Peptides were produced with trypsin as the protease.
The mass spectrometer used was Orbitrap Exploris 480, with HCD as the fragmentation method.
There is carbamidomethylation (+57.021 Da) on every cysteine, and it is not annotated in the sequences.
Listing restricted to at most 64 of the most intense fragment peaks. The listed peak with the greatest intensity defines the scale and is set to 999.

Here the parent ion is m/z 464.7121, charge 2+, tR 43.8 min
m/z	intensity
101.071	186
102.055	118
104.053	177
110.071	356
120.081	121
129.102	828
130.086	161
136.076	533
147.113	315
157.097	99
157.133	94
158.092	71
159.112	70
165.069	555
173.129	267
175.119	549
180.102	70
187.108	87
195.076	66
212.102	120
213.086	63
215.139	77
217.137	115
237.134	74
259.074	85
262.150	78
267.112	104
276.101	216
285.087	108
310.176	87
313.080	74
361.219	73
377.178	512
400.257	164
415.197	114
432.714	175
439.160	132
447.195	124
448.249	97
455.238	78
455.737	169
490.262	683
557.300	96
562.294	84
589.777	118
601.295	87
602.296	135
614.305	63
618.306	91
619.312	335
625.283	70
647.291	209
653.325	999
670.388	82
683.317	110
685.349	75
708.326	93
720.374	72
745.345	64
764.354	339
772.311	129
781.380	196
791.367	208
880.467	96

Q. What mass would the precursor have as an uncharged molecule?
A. The value is 927.410 Da, the product of (m/z − 1.00728) and 2.

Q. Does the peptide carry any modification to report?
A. Yes. The peptide carries the following: oxidation on M1.

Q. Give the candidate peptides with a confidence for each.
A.
  M[+15.9949]QYLSDR - high

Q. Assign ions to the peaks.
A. 101.071 imm. Q; 104.053 imm. M; 136.076 imm. Y; 158.092 y1-17; 175.119 y1; 212.102 b2-64; 259.074 b2-17; 276.101 b2; 377.178 y3; 432.714 parent-64^2; 439.160 b3; 490.262 y4; 653.325 y5; 764.354 y6-17; 781.380 y6

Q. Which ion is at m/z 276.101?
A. m/z 276.101 is b2: the first 2 residues (MQ), charge 1+.